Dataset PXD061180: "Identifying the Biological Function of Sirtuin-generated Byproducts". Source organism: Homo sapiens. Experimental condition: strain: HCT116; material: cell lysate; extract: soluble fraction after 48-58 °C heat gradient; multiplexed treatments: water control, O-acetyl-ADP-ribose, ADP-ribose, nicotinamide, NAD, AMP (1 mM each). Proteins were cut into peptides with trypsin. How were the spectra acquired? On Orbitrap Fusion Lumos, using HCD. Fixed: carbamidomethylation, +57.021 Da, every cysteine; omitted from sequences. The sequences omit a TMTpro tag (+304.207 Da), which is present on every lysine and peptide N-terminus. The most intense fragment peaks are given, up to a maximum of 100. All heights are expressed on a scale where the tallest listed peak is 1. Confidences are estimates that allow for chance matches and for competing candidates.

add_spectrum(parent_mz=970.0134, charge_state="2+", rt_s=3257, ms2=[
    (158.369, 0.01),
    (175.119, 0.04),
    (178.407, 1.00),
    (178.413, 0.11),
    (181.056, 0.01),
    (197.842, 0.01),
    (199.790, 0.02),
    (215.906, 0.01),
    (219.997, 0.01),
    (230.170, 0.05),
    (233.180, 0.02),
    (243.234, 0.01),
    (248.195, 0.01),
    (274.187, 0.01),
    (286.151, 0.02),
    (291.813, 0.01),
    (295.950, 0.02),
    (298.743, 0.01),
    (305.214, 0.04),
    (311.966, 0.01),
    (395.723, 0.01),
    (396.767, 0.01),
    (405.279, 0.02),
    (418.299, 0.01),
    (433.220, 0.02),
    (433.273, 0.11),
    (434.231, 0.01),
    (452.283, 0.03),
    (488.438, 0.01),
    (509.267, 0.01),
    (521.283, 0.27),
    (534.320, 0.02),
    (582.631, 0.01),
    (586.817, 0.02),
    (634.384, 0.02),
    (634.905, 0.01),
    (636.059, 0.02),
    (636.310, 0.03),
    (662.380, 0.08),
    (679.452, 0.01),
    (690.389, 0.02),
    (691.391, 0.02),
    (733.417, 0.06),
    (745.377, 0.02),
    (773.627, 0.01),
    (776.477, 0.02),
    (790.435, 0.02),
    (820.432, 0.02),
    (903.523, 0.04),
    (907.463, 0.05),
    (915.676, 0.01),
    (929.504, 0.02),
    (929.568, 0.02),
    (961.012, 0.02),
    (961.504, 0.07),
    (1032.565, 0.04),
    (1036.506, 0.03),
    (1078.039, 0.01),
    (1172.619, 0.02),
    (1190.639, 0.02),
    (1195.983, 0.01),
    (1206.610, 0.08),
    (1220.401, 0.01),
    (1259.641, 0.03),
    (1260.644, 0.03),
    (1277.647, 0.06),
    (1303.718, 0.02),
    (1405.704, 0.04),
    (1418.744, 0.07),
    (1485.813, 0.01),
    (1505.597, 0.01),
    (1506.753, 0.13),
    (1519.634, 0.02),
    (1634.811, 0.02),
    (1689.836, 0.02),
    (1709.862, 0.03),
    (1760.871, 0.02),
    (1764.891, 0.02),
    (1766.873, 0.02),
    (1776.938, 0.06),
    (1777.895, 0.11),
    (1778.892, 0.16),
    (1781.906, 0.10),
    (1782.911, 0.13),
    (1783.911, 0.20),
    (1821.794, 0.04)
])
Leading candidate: QTQAGLESAIDAFQR (0.99)
Modifications: only the fixed ones
Molecular formula: C77[13C]7H136N22[15N]2O28
Theoretical neutral mass: 1938.0131 Da
Precursor error: -0.5 ppm
Cleavages seen: 12 of 14
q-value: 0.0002
What each peak is:
175.12  y1
521.28  y4
636.31  y5
820.43  y7
907.46  y8
1036.51  y9
1206.61  y11
1277.65  y12
1405.70  y13
1506.75  y14
433.27  b1
534.32  b2
662.38  b3
733.42  b4
790.44  b5
903.52  b6
1032.57  b7
1190.64  b9
1303.72  b10
1418.74  b11
286.15  y2-NH3
433.22  y3-NH3
1259.64  y12-H2O
1172.62  b9-H2O
405.28  a1
634.38  a3
961.01  prec-H2O++
961.50  prec-NH3++
305.21  whole tag
1260.64  y12-H2O isotope